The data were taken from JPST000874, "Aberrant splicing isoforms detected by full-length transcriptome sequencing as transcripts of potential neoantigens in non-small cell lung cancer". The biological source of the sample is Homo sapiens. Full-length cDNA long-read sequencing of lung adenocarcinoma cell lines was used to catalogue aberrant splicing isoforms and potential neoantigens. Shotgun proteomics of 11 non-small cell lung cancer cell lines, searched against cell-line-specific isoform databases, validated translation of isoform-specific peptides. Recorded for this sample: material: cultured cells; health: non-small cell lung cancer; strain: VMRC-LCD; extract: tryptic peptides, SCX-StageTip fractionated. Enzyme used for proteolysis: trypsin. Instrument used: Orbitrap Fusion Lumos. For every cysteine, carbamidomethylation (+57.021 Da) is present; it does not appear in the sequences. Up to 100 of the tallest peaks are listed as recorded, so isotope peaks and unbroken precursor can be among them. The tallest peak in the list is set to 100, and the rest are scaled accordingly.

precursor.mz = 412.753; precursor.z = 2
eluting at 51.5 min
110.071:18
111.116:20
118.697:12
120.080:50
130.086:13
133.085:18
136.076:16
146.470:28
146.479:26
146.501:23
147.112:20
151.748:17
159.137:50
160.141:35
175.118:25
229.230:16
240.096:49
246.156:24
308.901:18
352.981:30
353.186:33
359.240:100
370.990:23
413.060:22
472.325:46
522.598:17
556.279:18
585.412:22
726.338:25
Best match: [Gln->pyro-Glu]-QQLILAR
Assignment confidence: 99%
Modified residues: cyclisation to pyroglutamate on the N-terminus
Monoisotopic mass: 823.4916 Da
Matched intensity: 37%
Cleavages seen: 5 of 6
Residues the ladder does not order: Q1-Q2
Annotation: 175.118 -> y1, 246.156 -> y2, 359.240 -> y3, 472.325 -> y4, 585.412 -> y5, 240.096 -> b2, 353.186 -> b3